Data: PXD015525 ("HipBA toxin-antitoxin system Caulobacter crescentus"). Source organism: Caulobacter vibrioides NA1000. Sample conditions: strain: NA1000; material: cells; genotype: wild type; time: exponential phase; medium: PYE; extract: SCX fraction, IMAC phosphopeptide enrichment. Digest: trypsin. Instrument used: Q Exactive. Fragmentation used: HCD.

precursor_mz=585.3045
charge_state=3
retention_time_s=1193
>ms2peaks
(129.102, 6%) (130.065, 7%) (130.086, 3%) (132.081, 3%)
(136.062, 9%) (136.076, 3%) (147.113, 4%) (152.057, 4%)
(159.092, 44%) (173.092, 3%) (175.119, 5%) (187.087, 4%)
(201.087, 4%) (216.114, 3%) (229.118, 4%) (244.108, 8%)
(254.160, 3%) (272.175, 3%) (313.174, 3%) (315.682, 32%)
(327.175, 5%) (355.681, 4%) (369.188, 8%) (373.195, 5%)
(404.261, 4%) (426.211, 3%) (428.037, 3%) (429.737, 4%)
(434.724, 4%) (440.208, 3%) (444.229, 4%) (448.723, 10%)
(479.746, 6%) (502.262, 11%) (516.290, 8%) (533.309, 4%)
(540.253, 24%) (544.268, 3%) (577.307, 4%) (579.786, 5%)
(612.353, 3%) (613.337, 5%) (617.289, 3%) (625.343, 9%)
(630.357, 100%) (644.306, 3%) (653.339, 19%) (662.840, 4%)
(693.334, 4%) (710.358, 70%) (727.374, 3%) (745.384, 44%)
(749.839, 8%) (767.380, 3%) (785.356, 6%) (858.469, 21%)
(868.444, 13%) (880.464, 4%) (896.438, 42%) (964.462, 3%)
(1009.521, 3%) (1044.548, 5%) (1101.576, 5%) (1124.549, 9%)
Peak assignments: 147.11 -> y1 | 404.26 -> y3 | 533.31 -> y4 | 630.36 -> y5 | 315.68 -> y5^2 | 745.38 -> y6 | 373.20 -> y6^2 | 858.47 -> y7 | 429.74 -> y7^2 | 1044.55 -> y8 | 1101.58 -> y9 | 254.16 -> b2 | 369.19 -> b3 | 426.21 -> b4 | 540.25 -> b5 | 653.34 -> b6 | 327.18 -> b6^2 | 710.36 -> b7 | 355.68 -> b7^2 | 896.44 -> b8 | 448.72 -> b8^2 | 1009.52 -> b9 | 1124.55 -> b10 | 129.10 -> y1-18 | 130.09 -> y1-17 | 613.34 -> y5-17 | 727.37 -> y6-18 | 693.33 -> b7-17 | 440.21 -> b8-17^2 | 625.34 -> a6 | 868.44 -> a8 | 216.11 -> int. GW-28 | 229.12 -> int. ID | 244.11 -> int. GW | 159.09 -> imm W
Proposed sequence: RPDGNIGWIDPERTK
Probability: 0.99
Modifications: none; Monoisotopic mass: 1752.8907 Da; Mass error: +0.5 ppm; Explained intensity: 80%; Backbone bonds with an ion: 12 of 14; Protein: Ribosome hibernation promoting factor (hpf, A0A0H3CE34); Protein positions: 185-199; Neutral mass: 1752.892 Da; Order not shown by the fragments: R1-P2, R13-T14